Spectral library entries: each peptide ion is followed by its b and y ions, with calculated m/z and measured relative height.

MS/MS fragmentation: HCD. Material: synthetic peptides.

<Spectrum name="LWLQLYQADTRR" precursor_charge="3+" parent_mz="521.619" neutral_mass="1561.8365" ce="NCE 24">
<mz_values>300.171 413.255 455.230 511.773 575.802 632.344 725.383</mz_values>
<intensity_values>18.0 2.0 4.0 6.0 22.0 100.0 18.0</intensity_values>
<ann>"b2" "b3" "y7 2+" "y8 2+" "y9 2+" "y10 2+" "y11 2+"</ann>
</Spectrum>

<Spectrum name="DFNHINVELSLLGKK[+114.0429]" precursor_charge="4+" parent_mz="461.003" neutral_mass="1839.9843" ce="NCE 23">
<mz_values>261.156 263.103 280.182 336.724 367.561 371.169 380.240 389.251 420.704 436.782 446.272 485.225 501.303 514.204 526.970 541.767 550.837 559.356 585.283 607.859 627.289 672.440 741.331 759.472 840.400 969.442 1169.559</mz_values>
<intensity_values>4.0 12.0 14.0 6.0 7.0 14.0 11.0 20.0 11.0 28.0 100.0 15.0 12.0 5.0 13.0 10.0 9.0 64.0 14.0 4.0 7.0 14.0 32.0 20.0 16.0 17.0 5.0</intensity_values>
<ann>"y1" "b2" "y4 2+" "y5 2+" "y9 3+" "b6 2+" "y6 2+" "y2" "b7 2+" "y7 2+" "y3" "b8 2+" "y8 2+" "b4" "y13 3+" "b9 2+" "y9 2+" "y4" "b10 2+" "y10 2+" "b5" "y5" "b6" "y6" "b7" "b8" "b10"</ann>
</Spectrum>

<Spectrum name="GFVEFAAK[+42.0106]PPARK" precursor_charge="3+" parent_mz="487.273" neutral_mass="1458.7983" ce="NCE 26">
<mz_values>147.113 205.097 284.682 304.166 369.735 405.253 433.208 440.772 471.304 514.306 568.357 578.827 628.362 738.462 809.499 880.536 1027.605</mz_values>
<intensity_values>1.0 32.0 8.0 13.0 9.0 10.0 4.0 22.0 6.0 53.0 100.0 42.0 34.0 11.0 12.0 9.0 4.0</intensity_values>
<ann>"y1" "b2" "y5 2+" "b3" "y6 2+" "y7 2+" "b4" "y8 2+" "y4" "y9 2+" "y5" "y10 2+" "y11 2+" "y6" "y7" "y8" "y9"</ann>
</Spectrum>

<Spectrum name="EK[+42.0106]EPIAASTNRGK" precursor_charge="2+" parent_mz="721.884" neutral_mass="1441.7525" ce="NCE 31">
<mz_values>300.155 429.198 474.278 507.788 572.309 575.326 657.362 662.358 710.372 733.395 804.432 917.516 1014.569 1143.612</mz_values>
<intensity_values>26.0 21.0 2.0 32.0 7.0 7.0 2.0 20.0 2.0 23.0 43.0 6.0 100.0 31.0</intensity_values>
<ann>"b2" "b3" "y4" "y10 2+" "y11 2+" "y5" "y12 2+" "y6" "b6" "y7" "y8" "y9" "y10" "y11"</ann>
</Spectrum>

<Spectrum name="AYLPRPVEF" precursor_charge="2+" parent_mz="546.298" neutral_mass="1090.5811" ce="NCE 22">
<mz_values>166.086 235.108 295.129 348.192 372.706 429.248 491.250 601.346 647.351 744.404 857.488</mz_values>
<intensity_values>34.0 50.0 8.0 24.0 7.0 13.0 2.0 2.0 2.0 100.0 26.0</intensity_values>
<ann>"y1" "b2" "y2" "b3" "y6 2+" "y7 2+" "y4" "b5" "y5" "y6" "y7"</ann>
</Spectrum>

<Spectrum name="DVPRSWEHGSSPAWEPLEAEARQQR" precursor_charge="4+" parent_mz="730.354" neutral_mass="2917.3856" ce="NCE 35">
<mz_values>175.119 215.103 303.178 329.691 399.883 429.731 431.236 468.257 494.252 504.238 532.749 550.794 555.289 560.953 576.265 599.320 619.781 658.374 663.842 668.307 683.668 703.826 741.368 754.347 756.881 792.400 840.926 858.454 861.387 870.410 884.442 902.104 927.958 956.469 1007.469 1024.999 1197.633</mz_values>
<intensity_values>41.0 6.0 3.0 13.0 1.0 15.0 5.0 3.0 4.0 27.0 28.0 3.0 4.0 8.0 19.0 100.0 14.0 6.0 26.0 6.0 10.0 10.0 6.0 2.0 42.0 31.0 76.0 6.0 6.0 39.0 23.0 11.0 20.0 38.0 4.0 3.0 4.0</intensity_values>
<ann>"y1" "b2" "y2" "y5 2+" "y10 3+" "y7 2+" "y3" "b4" "y8 2+" "b8 2+" "b9 2+" "y9 2+" "b5" "y14 3+" "b10 2+" "y10 2+" "b11 2+" "y5" "y11 2+" "b12 2+" "y18 3+" "b13 2+" "b6" "b20 3+" "y12 2+" "y13 2+" "y14 2+" "y7" "b15 2+" "b7" "y15 2+" "y23 3+" "y16 2+" "y17 2+" "b8" "y18 2+" "y10"</ann>
</Spectrum>

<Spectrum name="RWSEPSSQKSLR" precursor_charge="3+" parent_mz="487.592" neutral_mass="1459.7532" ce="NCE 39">
<mz_values>175.119 280.135 288.203 343.188 359.714 375.235 403.230 430.220 451.756 503.330 559.262 631.389 718.421 743.347 805.453 830.379 902.505</mz_values>
<intensity_values>29.0 1.0 6.0 7.0 4.0 42.0 3.0 23.0 5.0 36.0 100.0 17.0 26.0 8.0 18.0 6.0 7.0</intensity_values>
<ann>"y1" "b4 2+" "y2" "b2" "y6 2+" "y3" "y7 2+" "b3" "y8 2+" "y4" "b4" "y5" "y6" "b6" "y7" "b7" "y8"</ann>
</Spectrum>

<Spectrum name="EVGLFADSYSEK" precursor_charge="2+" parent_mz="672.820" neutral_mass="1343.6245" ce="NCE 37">
<mz_values>147.113 229.118 276.155 286.140 363.187 399.224 473.711 526.251 613.283 728.310 799.347 946.415 1059.499 1116.521</mz_values>
<intensity_values>28.0 29.0 19.0 44.0 89.0 2.0 1.0 37.0 73.0 53.0 95.0 100.0 8.0 43.0</intensity_values>
<ann>"y1" "b2" "y2" "b3" "y3" "b4" "y8 2+" "y4" "y5" "y6" "y7" "y8" "y9" "y10"</ann>
</Spectrum>

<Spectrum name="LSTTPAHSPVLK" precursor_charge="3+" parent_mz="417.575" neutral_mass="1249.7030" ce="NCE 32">
<mz_values>147.113 201.123 260.197 340.708 359.265 376.227 403.219 424.753 456.318 475.277 525.801 543.350 569.317 571.309 680.409 751.446 848.499 949.547 991.521</mz_values>
<intensity_values>45.0 20.0 32.0 34.0 2.0 15.0 1.0 100.0 43.0 20.0 1.0 29.0 6.0 5.0 25.0 15.0 49.0 4.0 2.0</intensity_values>
<ann>"y1" "b2" "y2" "y6 2+" "y3" "y7 2+" "b4" "y8 2+" "y4" "y9 2+" "y10 2+" "y5" "y11 2+" "b6" "y6" "y7" "y8" "y9" "b10"</ann>
</Spectrum>

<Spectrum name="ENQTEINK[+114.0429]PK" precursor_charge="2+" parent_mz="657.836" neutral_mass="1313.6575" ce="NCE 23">
<mz_values>147.113 244.093 244.166 372.151 472.264 473.199 486.303 536.293 593.315 600.346 602.242 713.430 715.326 829.369 842.473 943.521 1168.559</mz_values>
<intensity_values>2.0 20.0 95.0 31.0 3.0 22.0 34.0 47.0 23.0 95.0 22.0 100.0 15.0 6.0 72.0 96.0 1.0</intensity_values>
<ann>"y1" "b2" "y2" "b3" "y7 2+" "b4" "y3" "y8 2+" "y9 2+" "y4" "b5" "y5" "b6" "b7" "y6" "y7" "b9"</ann>
</Spectrum>

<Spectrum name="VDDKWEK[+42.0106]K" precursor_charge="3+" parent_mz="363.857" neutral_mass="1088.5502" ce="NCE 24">
<mz_values>147.113 215.103 317.218 380.721 438.235 446.261 495.748 632.340 760.435</mz_values>
<intensity_values>6.0 2.0 15.0 16.0 31.0 7.0 100.0 24.0 3.0</intensity_values>
<ann>"y1" "b2" "y2" "y5 2+" "y6 2+" "y3" "y7 2+" "y4" "y5"</ann>
</Spectrum>